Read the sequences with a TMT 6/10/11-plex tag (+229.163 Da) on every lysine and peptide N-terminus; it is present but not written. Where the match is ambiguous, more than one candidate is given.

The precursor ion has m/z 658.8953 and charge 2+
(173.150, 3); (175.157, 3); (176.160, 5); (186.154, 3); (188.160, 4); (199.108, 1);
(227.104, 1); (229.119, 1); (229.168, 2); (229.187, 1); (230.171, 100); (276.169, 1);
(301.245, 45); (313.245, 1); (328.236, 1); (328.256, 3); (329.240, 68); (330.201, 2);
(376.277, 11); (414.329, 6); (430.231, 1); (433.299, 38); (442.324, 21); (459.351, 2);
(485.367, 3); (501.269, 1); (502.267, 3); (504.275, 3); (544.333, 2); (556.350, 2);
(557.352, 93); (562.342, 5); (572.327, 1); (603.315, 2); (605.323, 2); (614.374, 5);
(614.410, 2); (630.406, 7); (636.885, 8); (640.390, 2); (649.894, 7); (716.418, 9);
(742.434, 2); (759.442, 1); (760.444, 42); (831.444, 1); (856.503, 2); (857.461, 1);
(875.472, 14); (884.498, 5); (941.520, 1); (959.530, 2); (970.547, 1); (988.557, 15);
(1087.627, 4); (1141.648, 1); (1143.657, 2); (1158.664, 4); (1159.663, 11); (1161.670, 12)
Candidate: VIDTPEGK
Estimated confidence: near certain, 99%
Also possible: none
Chemical formula: C53[13C]8H103N11[15N]2O18 | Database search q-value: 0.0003 | Stretches of unproven order: none
Explained peaks:
199.108  TP internal
227.104  PE internal
229.119  ID internal
230.171  intact tag
301.245  a1
329.240  b1
330.201  y4(2+)
376.277  y1
414.329  a2
433.299  y2
442.324  b2
544.333  y3-18
557.352  b3
562.342  y3
640.390  b4-18
649.894  prec-18(2+)
742.434  y5-18
760.444  y5
856.503  a6
857.461  y6-18
875.472  y6
884.498  b6
941.520  b7
970.547  y7-18
988.557  y7

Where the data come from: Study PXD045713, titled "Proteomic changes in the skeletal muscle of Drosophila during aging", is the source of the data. Organism of origin: Drosophila melanogaster. The sample: run type: fraction series; strain: w1118; material: thorax (skeletal muscle), male; mixed conditions: age 1 week and 8 weeks; fraction: 14. The peptides come from proteins digested with trypsin. Fragmentation by HCD; spectra measured on Orbitrap Fusion.